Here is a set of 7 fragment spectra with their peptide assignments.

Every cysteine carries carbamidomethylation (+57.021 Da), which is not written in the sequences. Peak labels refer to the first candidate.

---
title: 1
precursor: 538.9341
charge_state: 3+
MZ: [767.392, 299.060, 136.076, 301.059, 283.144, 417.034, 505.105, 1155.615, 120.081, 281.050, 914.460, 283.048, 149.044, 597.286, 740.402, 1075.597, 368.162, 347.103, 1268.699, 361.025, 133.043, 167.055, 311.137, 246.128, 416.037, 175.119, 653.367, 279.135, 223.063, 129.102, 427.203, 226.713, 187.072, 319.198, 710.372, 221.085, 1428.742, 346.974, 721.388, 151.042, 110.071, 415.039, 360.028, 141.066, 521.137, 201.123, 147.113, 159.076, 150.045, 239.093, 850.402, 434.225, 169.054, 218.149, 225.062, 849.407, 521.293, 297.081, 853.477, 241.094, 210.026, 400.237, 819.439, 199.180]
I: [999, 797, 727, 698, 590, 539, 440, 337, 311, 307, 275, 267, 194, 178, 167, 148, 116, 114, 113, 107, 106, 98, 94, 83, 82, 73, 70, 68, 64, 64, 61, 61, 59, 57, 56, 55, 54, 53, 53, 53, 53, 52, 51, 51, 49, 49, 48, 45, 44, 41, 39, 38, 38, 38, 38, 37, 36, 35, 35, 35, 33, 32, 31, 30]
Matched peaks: 175.119 -> y1+ | 427.203 -> y3+ | 653.367 -> y5+ | 740.402 -> y6+ | 853.477 -> y7+ | 521.293 -> y9++ | 1155.615 -> y11+ | 1268.699 -> y12+ | 1428.742 -> y13+ | 187.072 -> b2+ | 347.103 -> b3+ | 159.076 -> a2+ | 110.071 -> immonium H | 133.043 -> immonium C(cam)
Matches:
- GECLGGSTLSLLHDR (confidence 90%)
Protein's organism: Homo sapiens | Neutral mass: 1613.780 Da

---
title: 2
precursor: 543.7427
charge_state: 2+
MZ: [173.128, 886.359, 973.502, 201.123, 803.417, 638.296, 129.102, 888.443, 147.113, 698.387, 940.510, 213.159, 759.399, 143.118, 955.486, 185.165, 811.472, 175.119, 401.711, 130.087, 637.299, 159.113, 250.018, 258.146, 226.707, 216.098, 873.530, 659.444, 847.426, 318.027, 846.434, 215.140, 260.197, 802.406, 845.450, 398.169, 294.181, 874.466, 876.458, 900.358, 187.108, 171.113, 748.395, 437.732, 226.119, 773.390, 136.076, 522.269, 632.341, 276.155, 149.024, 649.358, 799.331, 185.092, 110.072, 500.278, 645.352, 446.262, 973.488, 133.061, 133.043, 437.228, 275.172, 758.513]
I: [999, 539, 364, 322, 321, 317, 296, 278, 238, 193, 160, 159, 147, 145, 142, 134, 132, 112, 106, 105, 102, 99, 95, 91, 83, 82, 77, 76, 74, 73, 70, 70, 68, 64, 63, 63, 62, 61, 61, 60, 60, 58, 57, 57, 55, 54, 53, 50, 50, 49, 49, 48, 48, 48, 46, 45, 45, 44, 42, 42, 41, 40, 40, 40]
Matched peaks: 147.113 -> y1+ | 294.181 -> y2+ | 799.331 -> y6+ | 886.359 -> y7+ | 201.123 -> b2+ | 129.102 -> y1-H2O+ | 130.087 -> y1-NH3+ | 173.128 -> a2+ | 133.043 -> immonium C(cam)
Matches:
- SLSCSEEFK (confidence 95%)
Protein's organism: Homo sapiens | Neutral mass: 1085.471 Da

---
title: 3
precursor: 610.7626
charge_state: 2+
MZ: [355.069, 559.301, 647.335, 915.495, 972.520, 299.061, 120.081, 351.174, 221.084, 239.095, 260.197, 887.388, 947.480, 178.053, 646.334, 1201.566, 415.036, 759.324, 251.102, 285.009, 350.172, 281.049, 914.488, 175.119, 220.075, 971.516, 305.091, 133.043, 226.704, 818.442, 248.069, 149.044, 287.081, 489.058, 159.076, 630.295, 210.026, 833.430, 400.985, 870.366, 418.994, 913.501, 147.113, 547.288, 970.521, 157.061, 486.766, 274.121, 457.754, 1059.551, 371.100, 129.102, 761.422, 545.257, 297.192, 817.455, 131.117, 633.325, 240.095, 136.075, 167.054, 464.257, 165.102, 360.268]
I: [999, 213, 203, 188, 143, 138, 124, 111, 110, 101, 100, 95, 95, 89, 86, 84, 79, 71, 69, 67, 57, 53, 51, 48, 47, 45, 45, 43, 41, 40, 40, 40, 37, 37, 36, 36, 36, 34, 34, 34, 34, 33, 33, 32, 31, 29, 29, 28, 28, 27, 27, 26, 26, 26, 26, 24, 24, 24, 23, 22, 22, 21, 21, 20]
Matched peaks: 175.119 -> y1+ | 630.295 -> y4+ | 759.324 -> y5+ | 887.388 -> y6+ | 870.366 -> y6-NH3+ | 159.076 -> a2+ | 120.081 -> immonium F | 136.075 -> immonium Y
Matches:
- DAFQEEYYR (confidence 90%)
Protein's organism: Homo sapiens | Neutral mass: 1219.511 Da

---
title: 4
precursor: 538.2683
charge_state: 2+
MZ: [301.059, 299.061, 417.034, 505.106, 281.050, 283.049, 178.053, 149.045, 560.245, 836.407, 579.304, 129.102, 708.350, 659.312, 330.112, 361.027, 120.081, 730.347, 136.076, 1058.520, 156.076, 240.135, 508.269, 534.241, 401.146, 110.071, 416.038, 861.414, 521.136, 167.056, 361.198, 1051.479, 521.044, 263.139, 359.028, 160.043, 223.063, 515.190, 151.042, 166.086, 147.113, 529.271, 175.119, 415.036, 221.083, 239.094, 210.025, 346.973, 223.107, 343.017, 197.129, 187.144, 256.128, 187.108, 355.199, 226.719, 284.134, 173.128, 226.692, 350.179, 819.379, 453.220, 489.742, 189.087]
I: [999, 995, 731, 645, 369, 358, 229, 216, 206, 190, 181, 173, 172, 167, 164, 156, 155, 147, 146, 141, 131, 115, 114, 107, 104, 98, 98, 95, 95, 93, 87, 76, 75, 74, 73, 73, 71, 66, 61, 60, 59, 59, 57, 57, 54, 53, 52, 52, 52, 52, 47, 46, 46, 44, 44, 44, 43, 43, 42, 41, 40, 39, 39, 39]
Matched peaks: 175.119 -> y1+ | 361.198 -> y2+ | 508.269 -> y3+ | 579.304 -> y4+ | 708.350 -> y5+ | 836.407 -> y6+ | 240.135 -> b2+ | 819.379 -> y6-NH3+ | 223.107 -> b2-NH3+ | 350.179 -> b3-H2O+ | 529.271 -> precursor-H2O++ | 120.081 -> immonium F
Matches:
- [Gln->pyro-Glu]-QKQEAFWR (confidence 90%)
Protein's organism: Homo sapiens | Neutral mass: 1074.522 Da

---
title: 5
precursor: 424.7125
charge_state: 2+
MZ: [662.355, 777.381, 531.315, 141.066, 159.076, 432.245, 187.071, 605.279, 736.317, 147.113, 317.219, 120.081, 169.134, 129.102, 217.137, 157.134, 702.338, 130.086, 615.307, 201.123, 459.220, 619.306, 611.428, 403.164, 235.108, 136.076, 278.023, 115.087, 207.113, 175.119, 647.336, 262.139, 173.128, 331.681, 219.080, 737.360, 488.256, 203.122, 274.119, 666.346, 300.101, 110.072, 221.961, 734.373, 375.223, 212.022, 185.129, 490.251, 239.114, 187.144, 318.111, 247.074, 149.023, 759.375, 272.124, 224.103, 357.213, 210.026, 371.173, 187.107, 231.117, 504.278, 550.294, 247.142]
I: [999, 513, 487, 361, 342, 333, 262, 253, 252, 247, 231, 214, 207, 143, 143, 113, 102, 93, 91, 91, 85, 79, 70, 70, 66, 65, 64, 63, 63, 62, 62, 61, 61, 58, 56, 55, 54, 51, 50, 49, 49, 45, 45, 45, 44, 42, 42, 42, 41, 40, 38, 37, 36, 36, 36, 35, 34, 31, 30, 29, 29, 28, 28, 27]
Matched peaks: 147.113 -> y1+ | 317.219 -> y3+ | 432.245 -> y4+ | 531.315 -> y5+ | 662.355 -> y6+ | 331.681 -> y6++ | 777.381 -> y7+ | 187.071 -> b2+ | 318.111 -> b3+ | 129.102 -> y1-H2O+ | 130.086 -> y1-NH3+ | 759.375 -> y7-H2O+ | 300.101 -> b3-H2O+ | 159.076 -> a2+ | 203.122 -> int. MV-CO | 219.080 -> int. DM-CO | 231.117 -> int. MV | 247.074 -> int. DM | 272.124 -> int. VDG | 403.164 -> int. MVDG
Matches:
- ADMVDGIK (confidence 99%)
Protein's organism: Homo sapiens | Neutral mass: 847.410 Da

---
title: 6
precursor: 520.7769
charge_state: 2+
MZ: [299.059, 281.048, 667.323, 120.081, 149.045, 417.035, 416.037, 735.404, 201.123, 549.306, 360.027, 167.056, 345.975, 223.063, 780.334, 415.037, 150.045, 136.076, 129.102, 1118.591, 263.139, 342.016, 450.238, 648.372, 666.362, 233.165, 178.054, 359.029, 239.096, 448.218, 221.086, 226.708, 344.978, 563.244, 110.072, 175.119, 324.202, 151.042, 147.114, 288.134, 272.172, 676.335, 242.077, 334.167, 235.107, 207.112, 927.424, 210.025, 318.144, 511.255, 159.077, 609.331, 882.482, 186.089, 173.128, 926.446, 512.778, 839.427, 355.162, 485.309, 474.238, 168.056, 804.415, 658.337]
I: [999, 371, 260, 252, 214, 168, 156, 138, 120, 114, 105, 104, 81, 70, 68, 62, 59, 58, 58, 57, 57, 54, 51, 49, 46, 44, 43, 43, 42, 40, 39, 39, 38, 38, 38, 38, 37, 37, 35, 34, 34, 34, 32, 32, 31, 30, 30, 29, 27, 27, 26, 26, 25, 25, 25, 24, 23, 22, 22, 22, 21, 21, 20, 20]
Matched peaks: 147.114 -> y1+ | 450.238 -> y4+ | 549.306 -> y5+ | 648.372 -> y6+ | 735.404 -> y7+ | 882.482 -> y8+ | 159.077 -> b2+ | 129.102 -> y1-H2O+ | 485.309 -> y5-CH4SO+ | 288.134 -> b3-H2O+ | 474.238 -> b5-H2O+ | 120.081 -> immonium F
Matches:
- ASFSVVGM[Oxidation]VK (confidence 90%)
Protein's organism: Homo sapiens | Neutral mass: 1039.539 Da

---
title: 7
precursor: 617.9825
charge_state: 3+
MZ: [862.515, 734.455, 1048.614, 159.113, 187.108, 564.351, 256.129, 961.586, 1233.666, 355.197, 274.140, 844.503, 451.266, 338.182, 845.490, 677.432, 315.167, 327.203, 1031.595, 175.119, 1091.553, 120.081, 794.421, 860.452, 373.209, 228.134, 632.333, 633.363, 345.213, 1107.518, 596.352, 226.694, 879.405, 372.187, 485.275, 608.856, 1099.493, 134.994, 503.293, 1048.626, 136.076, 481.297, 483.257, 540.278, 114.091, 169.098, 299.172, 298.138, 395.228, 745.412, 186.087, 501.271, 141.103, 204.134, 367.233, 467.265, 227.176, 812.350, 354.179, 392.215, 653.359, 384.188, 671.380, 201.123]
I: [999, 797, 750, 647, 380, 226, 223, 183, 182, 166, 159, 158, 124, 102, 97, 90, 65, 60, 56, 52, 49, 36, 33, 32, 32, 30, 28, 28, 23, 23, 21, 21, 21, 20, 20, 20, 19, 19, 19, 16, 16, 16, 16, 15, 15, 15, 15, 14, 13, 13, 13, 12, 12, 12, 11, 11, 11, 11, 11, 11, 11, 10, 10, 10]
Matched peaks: 175.119 -> y1+ | 503.293 -> y4+ | 632.333 -> y5+ | 745.412 -> y6+ | 373.209 -> y6++ | 860.452 -> y7+ | 879.405 -> b8+ | 1107.518 -> b10+ | 485.275 -> y4-H2O+ | 201.123 -> a2+ | 338.182 -> a3+
Matches:
- VEHPVEMGLDLEQSLR (confidence 90%)
Protein's organism: Homo sapiens | Neutral mass: 1850.926 Da

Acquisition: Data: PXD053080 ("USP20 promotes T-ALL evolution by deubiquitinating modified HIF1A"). The sample is from Homo sapiens. The proteins were cleaved with trypsin. Instrument for these spectra: Orbitrap Exploris 480. Charge deconvolution was applied to those fragments whose charge was readable.